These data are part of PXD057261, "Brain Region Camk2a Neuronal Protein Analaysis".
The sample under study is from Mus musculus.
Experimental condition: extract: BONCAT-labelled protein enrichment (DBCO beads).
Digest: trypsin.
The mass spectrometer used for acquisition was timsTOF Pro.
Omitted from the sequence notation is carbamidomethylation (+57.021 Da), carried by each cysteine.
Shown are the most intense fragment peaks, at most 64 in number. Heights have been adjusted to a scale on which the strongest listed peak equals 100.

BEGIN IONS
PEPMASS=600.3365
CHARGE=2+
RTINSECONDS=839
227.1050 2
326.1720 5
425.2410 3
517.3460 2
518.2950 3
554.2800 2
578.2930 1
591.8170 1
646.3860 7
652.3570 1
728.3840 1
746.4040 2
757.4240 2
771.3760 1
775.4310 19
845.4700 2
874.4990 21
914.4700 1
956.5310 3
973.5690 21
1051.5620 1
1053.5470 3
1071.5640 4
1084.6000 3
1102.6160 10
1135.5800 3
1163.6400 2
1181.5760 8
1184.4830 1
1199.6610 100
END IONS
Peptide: PEVVEELTRK (0.99)
Bonds covered: 7 of 9; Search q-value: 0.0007; Source protein: Neuronal calcium sensor 1 (Ncs1, Q8BNY6); Protein positions: 10-19; Taxon: Mus musculus; Observed mass: 1198.658 Da
Explained peaks:
b2: 227.1050
b3: 326.1720
b4: 425.2410
y4: 517.3460
b5: 554.2800
p-NH3++: 591.8170
y5: 646.3860
y6-H2O: 757.4240
y6: 775.4310
y7: 874.4990
y8-NH3: 956.5310
y8: 973.5690
b9: 1053.5470
y9-H2O: 1084.6000
y9: 1102.6160
p: 1199.6610